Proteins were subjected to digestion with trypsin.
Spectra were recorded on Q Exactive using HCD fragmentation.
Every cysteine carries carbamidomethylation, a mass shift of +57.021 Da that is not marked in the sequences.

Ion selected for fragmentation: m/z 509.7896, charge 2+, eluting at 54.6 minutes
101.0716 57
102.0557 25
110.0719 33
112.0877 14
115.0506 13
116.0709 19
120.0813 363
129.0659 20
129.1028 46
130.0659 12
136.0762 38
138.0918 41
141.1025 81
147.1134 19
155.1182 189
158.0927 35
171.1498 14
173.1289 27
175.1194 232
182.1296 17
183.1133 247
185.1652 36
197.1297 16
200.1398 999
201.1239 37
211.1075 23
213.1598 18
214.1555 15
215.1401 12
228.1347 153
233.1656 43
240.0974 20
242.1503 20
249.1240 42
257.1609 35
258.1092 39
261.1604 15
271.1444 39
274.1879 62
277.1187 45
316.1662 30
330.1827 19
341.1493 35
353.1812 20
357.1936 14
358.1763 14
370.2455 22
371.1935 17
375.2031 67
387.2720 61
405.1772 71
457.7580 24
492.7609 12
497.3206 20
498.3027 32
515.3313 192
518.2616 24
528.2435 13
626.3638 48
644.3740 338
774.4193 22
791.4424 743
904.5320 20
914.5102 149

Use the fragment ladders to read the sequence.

Neutral mass 1017.565 Da (precursor m/z 509.7896, 2+).

y fragments, read from the C-terminus, starting with one water and one proton (19.018):
y1 175.1194: +156.1016 = R
y2 274.1879: +99.0685 = V
y3 387.2720: +113.0841 = L/I
y4 515.3313: +128.0593 = Q
y5 644.3740: +129.0427 = E
y6 791.4424: +147.0684 = F
y7 904.5320: +113.0896 = L/I
The whole peptide (MH+) lies 114.04 above the last y ion, matching N

b series read N-terminus first; origin at a proton (1.007):
b2 228.1347: +227.1274 = tentatively A + R, or L/I + N, or Q + V, order unknown
b3 375.2031: +147.0684 = F

Spectrum assigned to NLFEQLVR (calc. 1017.561 Da). These steps cannot tell L from I.

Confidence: 99%
Fragment matches:
175.1194: y1
274.1879: y2
387.2720: y3
515.3313: y4
644.3740: y5
791.4424: y6
904.5320: y7
228.1347: b2
375.2031: b3
158.0927: y1-NH3
257.1609: y2-NH3
370.2455: y3-NH3
497.3206: y4-H2O
498.3027: y4-NH3
626.3638: y5-H2O
774.4193: y6-NH3
211.1075: b2-NH3
357.1936: b3-H2O
358.1763: b3-NH3
200.1398: a2
185.1652: int(LV-CO)
213.1598: int(LV)
214.1555: int(QL-CO)
233.1656: int(LF-CO)
240.0974: int(EQ-H2O)
242.1503: int(QL)
249.1240: int(FE-CO)
258.1092: int(EQ)
261.1604: int(LF)
277.1187: int(FE)
353.1812: int(EQL-H2O)
371.1935: int(EQL)
405.1772: int(FEQ)
518.2616: int(LFEQ)
101.0716: Q immonium
102.0557: E immonium
112.0877: R-NH3 immonium
120.0813: F immonium